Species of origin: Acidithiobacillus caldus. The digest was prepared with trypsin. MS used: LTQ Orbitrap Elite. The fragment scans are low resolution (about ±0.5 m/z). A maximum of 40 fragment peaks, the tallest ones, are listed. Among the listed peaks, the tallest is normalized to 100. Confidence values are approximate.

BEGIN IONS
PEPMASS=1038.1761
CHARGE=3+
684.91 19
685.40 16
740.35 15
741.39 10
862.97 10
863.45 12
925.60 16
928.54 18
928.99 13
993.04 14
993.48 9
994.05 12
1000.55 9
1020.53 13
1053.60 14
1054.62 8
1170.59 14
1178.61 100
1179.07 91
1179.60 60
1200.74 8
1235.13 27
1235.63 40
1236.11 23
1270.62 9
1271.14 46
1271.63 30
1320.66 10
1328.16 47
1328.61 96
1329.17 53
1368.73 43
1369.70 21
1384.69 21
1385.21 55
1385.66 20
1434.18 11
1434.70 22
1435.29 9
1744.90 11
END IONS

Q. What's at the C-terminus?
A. Lysine [K].

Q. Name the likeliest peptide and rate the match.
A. MNVIDAINQEEMGADLPAFGAGDTVAVHVK
Match probability: 0.99
Other contenders: nothing close

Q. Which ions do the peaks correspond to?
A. y9 = 925.60 | y11 = 1053.60 | y12 = 1200.74 | y13 = 1271.63 | y14 = 1368.73 | y14++ = 684.91 | y18++ = 863.45 | y19++ = 928.54 | y20++ = 993.04 | y23++ = 1178.61 | y24++ = 1235.13 | y25++ = 1270.62 | y26++ = 1328.61 | y27++ = 1384.69 | b16 = 1744.90 | b7-NH3 = 740.35 | b28++ or y28++ = 1434.18 | y11 iso1 = 1054.62 | y14 iso1 = 1369.70

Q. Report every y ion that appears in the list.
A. y9, y11, y12, y13, y14, y18, y19, y20, y23, y24, y25, y26 and y27.

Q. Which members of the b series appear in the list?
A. b16.

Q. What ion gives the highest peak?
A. m/z: 1178.61 | Ion: y23++ | Description: the last 23 residues (NQEEMGADLPAFGAGDTVAVHVK), charge 2+

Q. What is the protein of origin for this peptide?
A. Large ribosomal subunit protein bL19 (rplS, A0A1E7YRQ8), residues 1 to 30.